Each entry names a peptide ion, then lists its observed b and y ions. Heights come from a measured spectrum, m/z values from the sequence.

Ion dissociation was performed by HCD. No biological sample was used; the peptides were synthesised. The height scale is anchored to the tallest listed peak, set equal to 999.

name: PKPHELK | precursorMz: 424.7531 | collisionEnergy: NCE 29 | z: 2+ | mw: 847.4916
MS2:
	peak(147.113, 145) "y1"
	peak(226.155, 239) "b2"
	peak(260.197, 83) "y2"
	peak(312.179, 54) "y5²⁺"
	peak(351.700, 16) "b6²⁺"
	peak(376.227, 15) "y6²⁺"
	peak(389.239, 84) "y3"
	peak(526.298, 104) "y4"
	peak(589.309, 62) "b5"
	peak(623.351, 999) "y5"
	peak(702.393, 16) "b6"
	peak(751.446, 54) "y6"

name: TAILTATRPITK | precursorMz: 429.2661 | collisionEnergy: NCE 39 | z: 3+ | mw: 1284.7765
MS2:
	peak(147.113, 999) "y1"
	peak(173.092, 582) "b2"
	peak(248.160, 174) "y2"
	peak(286.176, 46) "b3"
	peak(393.745, 31) "y7²⁺"
	peak(444.269, 174) "y8²⁺"
	peak(458.297, 156) "y4"
	peak(500.811, 82) "y9²⁺"
	peak(614.398, 52) "y5"
	peak(715.446, 222) "y6"
	peak(786.483, 455) "y7"
	peak(887.531, 752) "y8"
	peak(1000.615, 178) "y9"

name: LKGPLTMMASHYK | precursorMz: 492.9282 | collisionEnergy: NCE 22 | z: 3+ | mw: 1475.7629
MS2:
	peak(147.113, 33) "y1"
	peak(242.186, 126) "b2"
	peak(267.637, 13) "y4²⁺"
	peak(299.208, 11) "b3"
	peak(303.156, 41) "y5²⁺"
	peak(305.700, 23) "b6²⁺"
	peak(310.176, 57) "y2"
	peak(368.676, 103) "y6²⁺"
	peak(371.220, 52) "b7²⁺"
	peak(434.196, 91) "y7²⁺"
	peak(436.740, 35) "b8²⁺"
	peak(447.235, 23) "y3"
	peak(472.259, 54) "b9²⁺"
	peak(484.720, 51) "y8²⁺"
	peak(509.345, 39) "b5"
	peak(534.267, 116) "y4"
	peak(584.304, 32) "b11²⁺"
	peak(589.788, 57) "y10²⁺"
	peak(605.304, 280) "y5"
	peak(610.392, 129) "b6"
	peak(618.299, 999) "y11²⁺"
	peak(665.836, 25) "b12²⁺"
	peak(682.347, 213) "y12²⁺"
	peak(736.345, 253) "y6"
	peak(741.433, 121) "b7"
	peak(867.385, 80) "y7"
	peak(872.473, 25) "b8"
	peak(968.433, 30) "y8"
	peak(1081.517, 12) "y9"

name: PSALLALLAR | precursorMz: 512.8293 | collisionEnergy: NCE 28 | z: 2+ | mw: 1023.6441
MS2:
	peak(175.119, 105) "y1"
	peak(185.092, 432) "b2"
	peak(246.156, 122) "y2"
	peak(256.129, 679) "b3"
	peak(359.240, 183) "y3"
	peak(369.213, 577) "b4"
	peak(472.324, 373) "y4"
	peak(482.297, 246) "b5"
	peak(543.361, 992) "y5"
	peak(553.334, 170) "b6"
	peak(656.445, 999) "y6"
	peak(769.529, 454) "y7"
	peak(840.567, 659) "y8"
	peak(927.599, 757) "y9"

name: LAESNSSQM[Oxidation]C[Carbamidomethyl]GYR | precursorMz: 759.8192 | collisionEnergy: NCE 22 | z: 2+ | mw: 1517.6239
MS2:
	peak(175.119, 357) "y1"
	peak(185.128, 486) "b2"
	peak(314.171, 480) "b3"
	peak(338.182, 163) "y2"
	peak(395.204, 228) "y3"
	peak(401.203, 198) "b4"
	peak(515.246, 312) "b5"
	peak(555.234, 415) "y4"
	peak(602.278, 158) "b6"
	peak(603.237, 364) "y10²⁺"
	peak(667.759, 999) "y11²⁺"
	peak(702.270, 477) "y5"
	peak(703.277, 445) "y12²⁺"
	peak(817.369, 92) "b8"
	peak(830.328, 460) "y6"
	peak(917.360, 716) "y7"
	peak(964.404, 133) "b9"
	peak(1004.392, 737) "y8"
	peak(1118.435, 390) "y9"
	peak(1205.467, 667) "y10"
	peak(1334.510, 164) "y11"
	peak(1344.520, 143) "b12"

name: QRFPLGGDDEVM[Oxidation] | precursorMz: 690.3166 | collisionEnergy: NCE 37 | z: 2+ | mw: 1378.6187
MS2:
	peak(166.053, 999) "y1"
	peak(265.122, 287) "y2"
	peak(285.167, 169) "b2"
	peak(350.200, 5) "b6²⁺"
	peak(378.711, 5) "b7²⁺"
	peak(432.235, 103) "b3"
	peak(436.225, 10) "b8²⁺"
	peak(493.738, 31) "b9²⁺"
	peak(529.288, 13) "b4"
	peak(558.259, 12) "b10²⁺"
	peak(642.372, 149) "b5"
	peak(699.394, 68) "b6"
	peak(738.261, 4) "y7"
	peak(756.415, 40) "b7"
	peak(871.442, 153) "b8"
	peak(948.398, 6) "y9"
	peak(986.469, 447) "b9"
	peak(1115.512, 362) "b10"
	peak(1214.580, 34) "b11"

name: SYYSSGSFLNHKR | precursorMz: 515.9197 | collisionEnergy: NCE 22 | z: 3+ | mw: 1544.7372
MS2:
	peak(175.119, 8) "y1"
	peak(251.103, 166) "b2"
	peak(277.662, 1) "y4²⁺"
	peak(303.214, 3) "y2"
	peak(334.204, 1) "y5²⁺"
	peak(407.738, 1) "y6²⁺"
	peak(414.166, 28) "b3"
	peak(440.273, 2) "y3"
	peak(451.254, 4) "y7²⁺"
	peak(479.764, 32) "y8²⁺"
	peak(501.198, 6) "b4"
	peak(523.281, 78) "y9²⁺"
	peak(554.316, 6) "y4"
	peak(566.797, 307) "y10²⁺"
	peak(648.328, 999) "y11²⁺"
	peak(667.400, 3) "y5"
	peak(729.860, 17) "y12²⁺"
	peak(814.468, 2) "y6"
	peak(901.500, 1) "y7"
	peak(1045.554, 1) "y9"

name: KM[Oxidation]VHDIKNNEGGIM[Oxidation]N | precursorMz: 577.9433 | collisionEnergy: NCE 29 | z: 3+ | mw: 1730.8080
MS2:
	peak(133.061, 717) "y1"
	peak(256.636, 7) "b4²⁺"
	peak(276.138, 22) "b2"
	peak(280.096, 482) "y2"
	peak(314.150, 47) "b5²⁺"
	peak(370.692, 16) "b6²⁺"
	peak(375.206, 35) "b3"
	peak(393.180, 28) "y3"
	peak(434.739, 23) "b7²⁺"
	peak(491.761, 24) "b8²⁺"
	peak(512.265, 63) "b4"
	peak(548.782, 41) "b9²⁺"
	peak(613.303, 76) "b10²⁺"
	peak(627.292, 127) "b5"
	peak(636.266, 9) "y6"
	peak(641.814, 54) "b11²⁺"
	peak(670.325, 518) "b12²⁺"
	peak(726.867, 999) "b13²⁺"
	peak(740.376, 118) "b6"
	peak(800.385, 578) "b14²⁺"
	peak(802.364, 26) "y14²⁺"
	peak(868.471, 8) "b7"
	peak(992.447, 10) "y9"
	peak(1096.557, 8) "b9"
	peak(1225.599, 6) "b10"

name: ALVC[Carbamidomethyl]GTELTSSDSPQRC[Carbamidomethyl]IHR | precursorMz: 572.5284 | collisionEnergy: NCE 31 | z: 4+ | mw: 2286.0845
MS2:
	peak(175.119, 102) "y1"
	peak(185.128, 243) "b2"
	peak(284.197, 57) "b3"
	peak(312.178, 8) "y2"
	peak(444.228, 10) "b4"
	peak(448.214, 25) "y11³⁺"
	peak(483.756, 56) "y7²⁺"
	peak(527.272, 425) "y8²⁺"
	peak(584.786, 210) "y9²⁺"
	peak(585.293, 154) "y4"
	peak(602.297, 34) "b6"
	peak(628.302, 397) "y10²⁺"
	peak(668.639, 15) "y17³⁺"
	peak(671.818, 999) "y11²⁺"
	peak(722.341, 700) "y12²⁺"
	peak(731.339, 145) "b7"
	peak(778.884, 184) "y13²⁺"
	peak(843.405, 78) "y14²⁺"
	peak(844.423, 69) "b8"
	peak(893.929, 37) "y15²⁺"
	peak(922.439, 143) "y16²⁺"
	peak(1002.455, 16) "y17²⁺"

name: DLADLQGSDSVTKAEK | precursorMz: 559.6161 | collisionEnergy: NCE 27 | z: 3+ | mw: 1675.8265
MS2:
	peak(147.113, 127) "y1"
	peak(229.118, 330) "b2"
	peak(276.155, 19) "y2"
	peak(300.155, 97) "b3"
	peak(347.193, 57) "y3"
	peak(381.721, 22) "y7²⁺"
	peak(415.182, 46) "b4"
	peak(439.235, 13) "y8²⁺"
	peak(482.751, 10) "y9²⁺"
	peak(511.262, 113) "y10²⁺"
	peak(528.266, 26) "b5"
	peak(575.291, 147) "y11²⁺"
	peak(576.335, 35) "y5"
	peak(631.833, 176) "y12²⁺"
	peak(656.325, 12) "b6"
	peak(675.404, 10) "y6"
	peak(689.346, 377) "y13²⁺"
	peak(724.865, 999) "y14²⁺"
	peak(762.436, 30) "y7"
	peak(964.495, 24) "y9"
	peak(1021.516, 129) "y10"

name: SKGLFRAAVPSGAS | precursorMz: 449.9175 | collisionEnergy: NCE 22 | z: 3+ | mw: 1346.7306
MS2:
	peak(106.050, 530) "y1"
	peak(177.087, 72) "y2"
	peak(216.134, 50) "b2"
	peak(234.108, 12) "y3"
	peak(273.156, 2) "b3"
	peak(321.140, 3) "y4"
	peak(345.208, 2) "b6²⁺"
	peak(380.727, 3) "b7²⁺"
	peak(386.240, 4) "b4"
	peak(416.245, 12) "b8²⁺"
	peak(418.193, 39) "y5"
	peak(465.780, 189) "b9²⁺"
	peak(514.306, 40) "b10²⁺"
	peak(538.298, 3) "y11²⁺"
	peak(557.822, 156) "b11²⁺"
	peak(566.809, 9) "y12²⁺"
	peak(586.333, 999) "b12²⁺"
	peak(621.851, 983) "b13²⁺"
	peak(630.857, 8) "y13²⁺"
	peak(831.484, 9) "b8"
	peak(930.552, 75) "b9"
	peak(1171.658, 9) "b12"

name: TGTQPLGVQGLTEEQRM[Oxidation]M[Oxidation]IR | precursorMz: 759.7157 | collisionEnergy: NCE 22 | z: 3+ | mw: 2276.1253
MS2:
	peak(159.076, 25) "b2"
	peak(175.119, 2) "y1"
	peak(260.124, 34) "b3"
	peak(388.183, 126) "b4"
	peak(433.720, 3) "y6²⁺"
	peak(485.235, 8) "b5"
	peak(598.320, 19) "b6"
	peak(613.287, 4) "y9²⁺"
	peak(655.341, 3) "b7"
	peak(669.829, 2) "y10²⁺"
	peak(698.340, 25) "y11²⁺"
	peak(738.375, 25) "y5"
	peak(762.369, 61) "y12²⁺"
	peak(811.903, 28) "y13²⁺"
	peak(840.414, 127) "y14²⁺"
	peak(882.468, 6) "b9"
	peak(896.956, 44) "y15²⁺"
	peak(945.482, 999) "y16²⁺"
	peak(1009.512, 47) "y17²⁺"
	peak(1060.035, 9) "y18²⁺"
	peak(1088.546, 5) "y19²⁺"

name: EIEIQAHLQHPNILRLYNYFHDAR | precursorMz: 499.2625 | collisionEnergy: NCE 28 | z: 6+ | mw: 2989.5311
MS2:
	peak(175.119, 36) "y1"
	peak(243.134, 134) "b2"
	peak(246.156, 490) "y2"
	peak(249.625, 171) "y4²⁺"
	peak(323.159, 42) "y5²⁺"
	peak(361.183, 272) "y3"
	peak(498.242, 361) "y4"
	peak(527.616, 44) "y12³⁺"
	peak(565.630, 87) "y13³⁺"
	peak(597.981, 999) "y14³⁺"
	peak(643.667, 126) "y15³⁺"
	peak(645.310, 72) "y5"
	peak(724.048, 125) "y17³⁺"
	peak(734.378, 50) "y11²⁺"
	peak(769.735, 101) "y18³⁺"
	peak(847.942, 57) "y13²⁺"
	peak(896.468, 85) "y14²⁺"
	peak(939.480, 44) "b23³⁺"